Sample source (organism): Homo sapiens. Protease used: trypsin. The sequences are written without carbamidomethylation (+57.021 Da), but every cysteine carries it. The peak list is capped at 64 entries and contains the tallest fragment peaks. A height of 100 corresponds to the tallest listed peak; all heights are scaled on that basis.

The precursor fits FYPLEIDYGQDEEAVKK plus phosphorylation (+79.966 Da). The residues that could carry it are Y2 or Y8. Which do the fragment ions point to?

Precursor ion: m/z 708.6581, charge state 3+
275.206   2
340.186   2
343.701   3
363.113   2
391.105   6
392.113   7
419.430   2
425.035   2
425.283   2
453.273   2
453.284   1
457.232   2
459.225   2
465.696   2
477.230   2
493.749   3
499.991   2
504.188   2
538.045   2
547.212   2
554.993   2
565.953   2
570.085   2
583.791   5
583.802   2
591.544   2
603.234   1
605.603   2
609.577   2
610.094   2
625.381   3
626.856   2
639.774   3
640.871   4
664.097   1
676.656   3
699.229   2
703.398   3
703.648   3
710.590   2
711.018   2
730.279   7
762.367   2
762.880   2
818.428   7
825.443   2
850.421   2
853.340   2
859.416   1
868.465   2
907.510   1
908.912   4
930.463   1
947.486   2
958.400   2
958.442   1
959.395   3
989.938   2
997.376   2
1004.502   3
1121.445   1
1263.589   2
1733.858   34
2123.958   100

Result: site Y2, FY(ph)PLEIDYGQDEEAVKK. It is Y2, and not Y8, that fits b2 at 391.105, b5 at 730.279 and y15 at 1733.858.

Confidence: firm, 99%
Fragment matches: {"y2": 275.21, "y6": 703.40, "y7": 818.43, "y10(2+)": 583.79, "y13(2+)": 762.37, "y15": 1733.86, "b2": 391.11, "b5": 730.28, "b7": 958.40, "b8": 1121.45, "y9-NH3(2+)": 493.75, "y11-H2O": 1263.59, "a2": 363.11, "p": 2123.96, "int PLE": 340.19, "int PLEI": 453.27}